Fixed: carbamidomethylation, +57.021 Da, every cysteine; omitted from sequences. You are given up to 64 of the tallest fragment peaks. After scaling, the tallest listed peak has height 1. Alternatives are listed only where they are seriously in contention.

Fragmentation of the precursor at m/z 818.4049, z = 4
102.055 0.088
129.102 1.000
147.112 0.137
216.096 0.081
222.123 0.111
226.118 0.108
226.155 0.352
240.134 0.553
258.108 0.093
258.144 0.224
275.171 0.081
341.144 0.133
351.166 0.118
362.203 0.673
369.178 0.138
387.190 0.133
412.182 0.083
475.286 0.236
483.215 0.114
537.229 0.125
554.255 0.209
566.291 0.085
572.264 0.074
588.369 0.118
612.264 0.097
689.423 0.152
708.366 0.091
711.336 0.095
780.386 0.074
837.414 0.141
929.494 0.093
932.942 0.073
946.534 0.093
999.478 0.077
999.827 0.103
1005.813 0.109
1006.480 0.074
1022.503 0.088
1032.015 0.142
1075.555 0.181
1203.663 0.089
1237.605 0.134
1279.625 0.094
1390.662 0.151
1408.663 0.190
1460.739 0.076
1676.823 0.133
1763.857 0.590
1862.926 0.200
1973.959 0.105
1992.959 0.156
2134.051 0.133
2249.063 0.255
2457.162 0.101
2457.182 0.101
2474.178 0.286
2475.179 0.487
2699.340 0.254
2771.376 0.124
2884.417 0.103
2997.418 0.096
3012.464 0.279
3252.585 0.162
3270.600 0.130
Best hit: EKENAPKPQDAAEVSSEQEKEQETLISQK [confident]
PTMs: none
Calculated monoisotopic mass: 3269.5899 Da
Mass error: +0.2 ppm
Cleavages seen: 21 of 28
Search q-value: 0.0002
Measured neutral mass: 3269.590 Da
Peaks accounted for: a_1 at 102.055, y_1-H2O at 129.102, y_1 at 147.112, SQ internal at 216.096, PQ internal at 226.118, PK internal at 226.155, b_2-H2O at 240.134, EQ internal at 258.108, b_2 at 258.144, y_2 at 275.171, PQD internal at 341.144, y_3 at 362.203, b_3-H2O at 369.178, b_3 at 387.190, ENAP internal at 412.182, y_4 at 475.286, b_4-H2O at 483.215, b_5-H2O at 554.255, PKPQD internal at 566.291, b_5 at 572.264, y_5 at 588.369, PQDAAE internal at 612.264, y_6 at 689.423, b_7-NH3 at 780.386, y_8-NH3 at 929.494, y_8 at 946.534, b_27+++ at 999.478, y_18++ at 1032.015, y_9 at 1075.555, y_10 at 1203.663, y_22++ at 1237.605, b_12 at 1279.625, b_13-H2O at 1390.662, b_13 at 1408.663, y_12 at 1460.739, y_14 at 1676.823, y_15 at 1763.857, y_16 at 1862.926, y_17-H2O at 1973.959, y_19 at 2134.051, y_20 at 2249.063, y_22-NH3 at 2457.162, y_22 at 2474.178, y_22 isotope at 2475.179, y_24 at 2699.340, y_26 at 2884.417, p at 3270.600

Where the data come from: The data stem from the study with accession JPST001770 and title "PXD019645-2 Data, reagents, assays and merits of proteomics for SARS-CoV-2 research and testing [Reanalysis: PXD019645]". Peptides were produced with trypsin as the protease. Data acquired on Orbitrap Fusion Lumos.